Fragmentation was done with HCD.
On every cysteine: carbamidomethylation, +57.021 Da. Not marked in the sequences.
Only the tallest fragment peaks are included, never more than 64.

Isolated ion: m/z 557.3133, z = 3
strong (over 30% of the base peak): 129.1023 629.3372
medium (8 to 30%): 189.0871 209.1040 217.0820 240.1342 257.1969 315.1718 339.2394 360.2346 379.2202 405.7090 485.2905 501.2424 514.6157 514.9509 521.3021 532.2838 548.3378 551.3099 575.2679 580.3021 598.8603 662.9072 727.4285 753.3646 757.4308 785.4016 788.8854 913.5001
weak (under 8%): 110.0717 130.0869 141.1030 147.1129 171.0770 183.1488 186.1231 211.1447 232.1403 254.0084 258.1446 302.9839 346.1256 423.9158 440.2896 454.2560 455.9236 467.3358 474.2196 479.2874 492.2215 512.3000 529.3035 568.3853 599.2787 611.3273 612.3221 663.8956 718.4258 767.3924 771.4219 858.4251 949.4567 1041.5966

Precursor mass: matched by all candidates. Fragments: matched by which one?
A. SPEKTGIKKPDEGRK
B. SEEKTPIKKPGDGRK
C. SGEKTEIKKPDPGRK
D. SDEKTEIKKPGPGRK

Answer: B

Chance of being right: 99%
Peak assignments:
mz,ion
129.10,y1-H2O+
130.09,y1-NH3+
147.11,y1+
183.15,int. PI-CO
189.09,a2+
211.14,int. PI
217.08,b2+
240.13,int. EK-H2O
257.20,int. KK
258.14,int. EK
315.17,y6++
339.24,int. PIK
346.13,b3+
360.23,y3+
379.22,y7++
440.29,int. KTPI
467.34,int. PIKK
474.22,b4+
485.29,y13+++
512.30,b9-H2O++
521.30,b9++
532.28,y5+
548.34,y10++
551.31,precursor-H2O+++
575.27,b5+
598.86,y11++
611.33,y6-H2O+
629.34,y6+
662.91,y12++
718.43,y13-H2O++
727.43,y13++
757.43,y7+
767.39,b7-H2O+
785.40,b7+
913.50,b8+
1041.60,b9+